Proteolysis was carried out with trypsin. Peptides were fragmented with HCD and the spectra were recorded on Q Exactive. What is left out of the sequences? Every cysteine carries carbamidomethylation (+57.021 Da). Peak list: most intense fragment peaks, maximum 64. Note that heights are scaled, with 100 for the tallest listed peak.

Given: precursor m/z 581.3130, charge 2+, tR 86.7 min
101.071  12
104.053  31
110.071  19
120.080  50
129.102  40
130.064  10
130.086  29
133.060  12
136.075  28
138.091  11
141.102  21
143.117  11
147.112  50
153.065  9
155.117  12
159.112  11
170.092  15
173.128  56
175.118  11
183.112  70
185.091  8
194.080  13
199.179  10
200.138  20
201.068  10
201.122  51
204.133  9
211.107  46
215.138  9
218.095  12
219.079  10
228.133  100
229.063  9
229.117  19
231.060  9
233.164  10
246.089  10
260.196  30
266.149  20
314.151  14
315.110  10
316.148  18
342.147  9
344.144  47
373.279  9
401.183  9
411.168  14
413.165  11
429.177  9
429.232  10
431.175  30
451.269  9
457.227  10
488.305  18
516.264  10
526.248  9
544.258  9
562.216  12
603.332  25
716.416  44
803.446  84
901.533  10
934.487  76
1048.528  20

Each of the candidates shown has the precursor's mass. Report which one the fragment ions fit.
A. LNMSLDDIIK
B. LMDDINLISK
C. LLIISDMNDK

Selected: A, LNMSLDDIIK.

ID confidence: almost certain, 99%
Explained peaks:
| m/z | ion |
|---|---|
| 147.112 | y1 |
| 260.196 | y2 |
| 373.279 | y3 |
| 488.305 | y4 |
| 603.332 | y5 |
| 716.416 | y6 |
| 803.446 | y7 |
| 934.487 | y8 |
| 1048.528 | y9 |
| 228.133 | b2 |
| 129.102 | y1-H2O |
| 130.086 | y1-NH3 |
| 211.107 | b2-NH3 |
| 342.147 | b3-NH3 |
| 429.177 | b4-NH3 |
| 200.138 | a2 |
| 173.128 | int(SL-CO) |
| 183.112 | int(SL-H2O) |
| 201.068 | int(MS-H2O) |
| 201.122 | int(SL) |
| 218.095 | int(NM-CO) |
| 219.079 | int(MS) |
| 229.117 | int(LD) |
| 231.060 | int(DD) |
| 246.089 | int(NM) |
| 316.148 | int(SLD) |
| 344.144 | int(LDD) |
| 431.175 | int(SLDD) |
| 457.227 | int(LDDI) |
| 104.053 | Imm-M |